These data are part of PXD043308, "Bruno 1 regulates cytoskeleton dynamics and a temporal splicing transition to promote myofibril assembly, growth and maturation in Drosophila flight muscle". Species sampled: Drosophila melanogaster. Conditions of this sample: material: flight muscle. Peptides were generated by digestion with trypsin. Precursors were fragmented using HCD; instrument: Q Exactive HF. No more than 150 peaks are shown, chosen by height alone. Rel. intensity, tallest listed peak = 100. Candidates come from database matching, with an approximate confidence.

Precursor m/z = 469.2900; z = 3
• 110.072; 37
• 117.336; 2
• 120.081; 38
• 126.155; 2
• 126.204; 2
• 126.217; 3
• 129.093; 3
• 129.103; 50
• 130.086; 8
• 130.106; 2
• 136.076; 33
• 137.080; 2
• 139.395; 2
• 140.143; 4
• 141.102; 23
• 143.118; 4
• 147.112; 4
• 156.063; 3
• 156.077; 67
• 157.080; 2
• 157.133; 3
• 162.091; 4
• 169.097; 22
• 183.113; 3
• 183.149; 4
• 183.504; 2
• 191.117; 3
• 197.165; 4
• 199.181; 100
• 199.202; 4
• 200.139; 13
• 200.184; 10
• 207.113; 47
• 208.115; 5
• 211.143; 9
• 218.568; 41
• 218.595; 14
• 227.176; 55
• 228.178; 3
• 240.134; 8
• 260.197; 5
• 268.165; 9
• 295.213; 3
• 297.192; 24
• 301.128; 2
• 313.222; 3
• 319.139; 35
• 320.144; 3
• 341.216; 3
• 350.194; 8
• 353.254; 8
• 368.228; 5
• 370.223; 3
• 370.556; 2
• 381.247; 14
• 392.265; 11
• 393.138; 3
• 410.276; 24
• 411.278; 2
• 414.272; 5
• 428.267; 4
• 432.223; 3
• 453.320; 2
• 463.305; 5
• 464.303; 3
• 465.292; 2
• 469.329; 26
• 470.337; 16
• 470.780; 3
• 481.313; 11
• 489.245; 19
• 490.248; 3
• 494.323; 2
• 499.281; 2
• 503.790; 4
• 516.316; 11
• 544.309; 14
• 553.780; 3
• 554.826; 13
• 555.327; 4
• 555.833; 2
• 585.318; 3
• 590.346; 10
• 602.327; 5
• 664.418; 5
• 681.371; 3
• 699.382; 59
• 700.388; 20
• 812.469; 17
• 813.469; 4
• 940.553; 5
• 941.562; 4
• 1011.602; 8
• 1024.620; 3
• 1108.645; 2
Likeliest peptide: LLAPAKLPLGLYH
Match probability: 99%
Theoretical neutral mass: 1404.8493 Da | Share of listed intensity explained: 64% | Bond coverage: 11 of 12 | Neutral mass: 1404.848 Da | Residues whose order the peaks leave open: none
Fragment annotation: immonium H at 110.072, immonium Y at 136.076, immonium Y iso1 at 137.080, int AP-CO at 141.102, y1+ at 156.077, y1+ iso1 at 157.080, int AP at 169.097, int LP-CO at 183.149, a2+ at 199.181, int AK at 200.139, a2+ iso1 at 200.184, int LP at 211.143, b2+ at 227.176, b2+ iso1 at 228.178, int APA at 240.134, int PLG at 268.165, int PAK at 297.192, y2-H2O+ at 301.128, int AKL at 313.222, y2+ at 319.139, y2+ iso1 at 320.144, y6++ at 350.194, int APAK at 368.228, y10+++ at 370.223, y10+++ iso1 at 370.556, int LPLG at 381.247, int PAKL at 410.276, int PAKL iso1 at 411.278, y3+ at 432.223, y4+ at 489.245, y4+ iso1 at 490.248, int PLGLY at 544.309, y10++ at 554.826, y10++ iso1 at 555.327, y10++ iso2 at 555.833, y11++ at 590.346, y5+ at 602.327, y6+ at 699.382, y6+ iso1 at 700.388, y7+ at 812.469, y7+ iso1 at 813.469, y8+ at 940.553, y8+ iso1 at 941.562, y9+ at 1011.602, y10+ at 1108.645